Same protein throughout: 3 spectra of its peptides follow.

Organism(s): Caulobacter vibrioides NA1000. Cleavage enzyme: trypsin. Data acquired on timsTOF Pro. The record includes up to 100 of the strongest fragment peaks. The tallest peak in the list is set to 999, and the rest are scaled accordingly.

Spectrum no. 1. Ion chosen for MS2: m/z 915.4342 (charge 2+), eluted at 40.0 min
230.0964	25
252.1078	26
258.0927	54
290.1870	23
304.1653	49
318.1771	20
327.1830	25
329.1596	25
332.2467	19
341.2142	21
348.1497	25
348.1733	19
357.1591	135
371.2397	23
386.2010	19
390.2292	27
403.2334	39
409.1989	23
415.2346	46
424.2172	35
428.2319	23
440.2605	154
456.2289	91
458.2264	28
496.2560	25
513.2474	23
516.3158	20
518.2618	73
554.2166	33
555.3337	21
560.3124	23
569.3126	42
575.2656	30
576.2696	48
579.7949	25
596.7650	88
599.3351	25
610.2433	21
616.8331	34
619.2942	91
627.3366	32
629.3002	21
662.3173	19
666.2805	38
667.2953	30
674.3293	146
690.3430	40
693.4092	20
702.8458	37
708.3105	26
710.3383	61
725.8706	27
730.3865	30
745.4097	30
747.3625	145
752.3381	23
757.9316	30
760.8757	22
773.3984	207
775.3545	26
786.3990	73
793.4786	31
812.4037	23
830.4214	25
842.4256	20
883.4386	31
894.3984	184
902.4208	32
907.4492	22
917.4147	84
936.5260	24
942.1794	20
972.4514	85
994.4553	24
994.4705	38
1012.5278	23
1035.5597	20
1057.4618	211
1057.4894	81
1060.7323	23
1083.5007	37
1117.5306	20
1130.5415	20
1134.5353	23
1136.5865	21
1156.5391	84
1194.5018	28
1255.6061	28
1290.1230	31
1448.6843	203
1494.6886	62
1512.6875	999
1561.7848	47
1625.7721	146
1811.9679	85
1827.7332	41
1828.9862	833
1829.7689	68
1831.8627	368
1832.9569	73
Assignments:
304.1653 → y2
403.2334 → y3
518.2618 → y4
619.2942 → y5
690.3430 → y6
747.3625 → y7
894.3984 → y8
1057.4618 → y9
1156.5391 → y10
1255.6061 → y11
708.3105 → y12++
1512.6875 → y13
1625.7721 → y14
318.1771 → b3
415.2346 → b4
575.2656 → b5
674.3293 → b6
773.3984 → b7
1083.5007 → b9
386.2010 → y3-NH3
1448.6843 → y13-CH4SO
1494.6886 → y13-H2O
290.1870 → a3
745.4097 → a7
883.4386 → p-CH4SO++
357.1591 → internal-PC[Carbamidomethyl]V
456.2289 → internal-PC[Carbamidomethyl]VV
Best candidate: FGLPC[Carbamidomethyl]VVYM[Oxidation]GATDVER (confidence 0.99)
Probable second peptide in the scan: HNGGMGLLLSGVPGVPPAR [z=2] - b2 252.1078, y4 440.2605, b6 554.2166, b7 667.2953, y7 693.4092, y10 936.5260, b12 1136.5865

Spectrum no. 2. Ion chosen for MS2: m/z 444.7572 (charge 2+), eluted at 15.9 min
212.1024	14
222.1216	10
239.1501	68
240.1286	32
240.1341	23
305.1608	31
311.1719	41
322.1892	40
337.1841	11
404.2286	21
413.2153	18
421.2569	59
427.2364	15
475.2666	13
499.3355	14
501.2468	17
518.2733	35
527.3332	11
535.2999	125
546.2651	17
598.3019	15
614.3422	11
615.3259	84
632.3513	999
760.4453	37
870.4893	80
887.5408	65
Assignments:
322.1892 → y2
421.2569 → y3
535.2999 → y4
632.3513 → y5
760.4453 → y6
305.1608 → y2-NH3
404.2286 → y3-NH3
518.2733 → y4-NH3
615.3259 → y5-NH3
239.1501 → b2-H2O
240.1341 → b2-NH3
337.1841 → b3-NH3
212.1024 → internal-PN
311.1719 → internal-PNV
Best candidate: QKPNVFR (confidence 0.99)

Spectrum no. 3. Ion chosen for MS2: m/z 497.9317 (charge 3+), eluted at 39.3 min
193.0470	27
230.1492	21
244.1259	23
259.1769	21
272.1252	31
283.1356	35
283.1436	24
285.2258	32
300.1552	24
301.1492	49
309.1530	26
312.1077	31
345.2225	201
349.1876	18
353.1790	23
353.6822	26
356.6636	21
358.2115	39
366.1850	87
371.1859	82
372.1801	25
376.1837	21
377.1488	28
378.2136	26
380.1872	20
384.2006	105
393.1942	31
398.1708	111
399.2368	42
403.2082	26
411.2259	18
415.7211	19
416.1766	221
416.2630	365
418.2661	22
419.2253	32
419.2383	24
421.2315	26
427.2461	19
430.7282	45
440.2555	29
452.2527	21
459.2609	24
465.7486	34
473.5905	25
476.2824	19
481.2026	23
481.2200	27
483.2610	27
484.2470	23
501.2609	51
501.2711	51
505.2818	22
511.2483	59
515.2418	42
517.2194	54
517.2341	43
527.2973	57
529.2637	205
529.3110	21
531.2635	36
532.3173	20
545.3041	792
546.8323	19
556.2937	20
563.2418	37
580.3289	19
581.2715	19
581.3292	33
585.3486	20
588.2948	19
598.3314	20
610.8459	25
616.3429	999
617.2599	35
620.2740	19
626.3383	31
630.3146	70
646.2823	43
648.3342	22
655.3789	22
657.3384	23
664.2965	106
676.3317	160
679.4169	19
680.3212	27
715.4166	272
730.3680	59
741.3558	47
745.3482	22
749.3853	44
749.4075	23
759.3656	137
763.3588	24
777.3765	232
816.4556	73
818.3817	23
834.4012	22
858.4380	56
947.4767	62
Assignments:
345.2225 → y3
416.2630 → y4
545.3041 → y5
616.3429 → y6
715.4166 → y7
358.2115 → y7++
816.4556 → y8
301.1492 → b3
416.1766 → b4
529.2637 → b5
676.3317 → b6
777.3765 → b7
947.4767 → b9
399.2368 → y4-NH3
527.2973 → y5-H2O
598.3314 → y6-H2O
300.1552 → y6-NH3++
283.1436 → b3-H2O
398.1708 → b4-H2O
511.2483 → b5-H2O
759.3656 → b7-H2O
380.1872 → b7-H2O++
858.4380 → b8-H2O
648.3342 → a6
749.3853 → a7
272.1252 → internal-AEA
376.1837 → internal-DIF
Best candidate: GDKDIFTVAEALGR (confidence 0.99)

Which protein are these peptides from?
Tryptophan synthase beta chain (trpB, P12290).

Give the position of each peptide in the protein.
FGLPCVVYMGATDVER (138-153), QKPNVFR (154-160), GDKDIFTVAEALGR (391-404).

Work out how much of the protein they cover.
Together they cover 37 out of 406 residues (9%).